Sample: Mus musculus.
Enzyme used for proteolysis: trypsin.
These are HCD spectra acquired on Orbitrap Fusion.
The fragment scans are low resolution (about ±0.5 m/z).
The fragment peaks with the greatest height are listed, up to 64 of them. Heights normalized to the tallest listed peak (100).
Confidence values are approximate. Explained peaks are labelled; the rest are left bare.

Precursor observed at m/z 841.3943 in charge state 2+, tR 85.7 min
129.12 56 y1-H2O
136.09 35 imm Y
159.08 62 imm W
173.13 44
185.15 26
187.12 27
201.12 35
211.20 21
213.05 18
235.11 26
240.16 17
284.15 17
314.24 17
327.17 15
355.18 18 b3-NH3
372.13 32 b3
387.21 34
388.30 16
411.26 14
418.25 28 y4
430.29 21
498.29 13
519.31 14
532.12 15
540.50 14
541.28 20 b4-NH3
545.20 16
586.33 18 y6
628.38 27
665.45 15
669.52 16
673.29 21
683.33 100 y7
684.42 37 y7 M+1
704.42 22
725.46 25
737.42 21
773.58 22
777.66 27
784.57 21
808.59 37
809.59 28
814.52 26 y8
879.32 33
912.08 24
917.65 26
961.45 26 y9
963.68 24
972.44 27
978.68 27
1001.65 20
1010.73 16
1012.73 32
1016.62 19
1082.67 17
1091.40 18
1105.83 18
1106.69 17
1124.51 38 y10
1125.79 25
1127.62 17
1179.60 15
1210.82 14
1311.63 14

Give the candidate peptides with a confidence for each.
1. QGWWYFMPPAPSSK (prob. 99%)

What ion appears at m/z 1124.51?
That's y10 at m/z 1124.51, in other words the last 10 residues (YFMPPAPSSK), charge 1+.